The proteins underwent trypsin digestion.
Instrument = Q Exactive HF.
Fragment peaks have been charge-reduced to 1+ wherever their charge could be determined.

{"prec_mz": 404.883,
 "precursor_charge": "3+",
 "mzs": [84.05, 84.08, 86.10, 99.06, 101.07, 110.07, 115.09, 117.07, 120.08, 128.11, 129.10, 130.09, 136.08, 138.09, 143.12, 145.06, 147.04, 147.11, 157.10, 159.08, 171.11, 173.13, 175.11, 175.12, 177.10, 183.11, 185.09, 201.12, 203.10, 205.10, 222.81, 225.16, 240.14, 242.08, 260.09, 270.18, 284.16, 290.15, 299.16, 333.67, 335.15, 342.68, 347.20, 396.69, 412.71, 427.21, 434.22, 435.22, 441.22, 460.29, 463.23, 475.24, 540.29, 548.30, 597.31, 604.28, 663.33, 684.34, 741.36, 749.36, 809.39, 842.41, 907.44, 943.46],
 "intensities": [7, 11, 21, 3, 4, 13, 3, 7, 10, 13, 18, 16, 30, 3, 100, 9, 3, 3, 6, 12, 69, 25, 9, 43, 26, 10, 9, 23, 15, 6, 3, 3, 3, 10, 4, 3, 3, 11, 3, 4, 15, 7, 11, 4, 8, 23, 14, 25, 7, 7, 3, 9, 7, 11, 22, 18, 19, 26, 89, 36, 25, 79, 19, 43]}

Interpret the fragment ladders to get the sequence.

Converting the precursor at m/z 404.883 (3+) to neutral mass gives 1211.627 Da.

y ions in order from the C-terminus, measured from water plus a proton (19.018):
y1 175.12: +156.10 = R
y2 290.15: +115.03 = D
y3 427.21: +137.06 = H
y4 540.29: +113.08 = L/I
y5 597.31: +57.02 = G
y6 684.34: +87.03 = S
y7 741.36: +57.02 = G
y8 842.41: +101.05 = T
y9 943.46: +101.05 = T
How far from the last y ion to MH+? 269.17 = a gap consistent with L/I + R

b ions read from the N-terminal end; the starting point is a proton (1.007):
b2 171.11: +170.10 = a gap consistent with A + V, or G + L/I
b3 270.18: +99.07 = V

Putting the steps together: [170.10 Da]VTTGSGLHDR. This is not a full sequence. L = Leu or Ile.

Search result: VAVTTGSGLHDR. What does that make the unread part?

170.10 = VA (calculated 170.106)
Total: 1211.626 Da calculated, 1211.627 Da from the precursor.

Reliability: firm, 99%
Annotated peaks:
86.10	imm(L/I)
110.07	imm(H)
117.07	int. GS-28
143.12	a2
145.06	int. GS
159.08	int. TG
171.11	b2
173.13	int. VT-28
175.11	int. TT-28
175.12	y1
183.11	int. VT-18
185.09	int. TT-18
201.12	int. VT
203.10	int. TT
270.18	b3
290.15	y2
299.16	y5^2
333.67	y6-18^2
342.68	y6^2
412.71	y8-18^2
427.21	y3
463.23	y9-18^2
540.29	y4
597.31	y5
684.34	y6
741.36	y7
842.41	y8
943.46	y9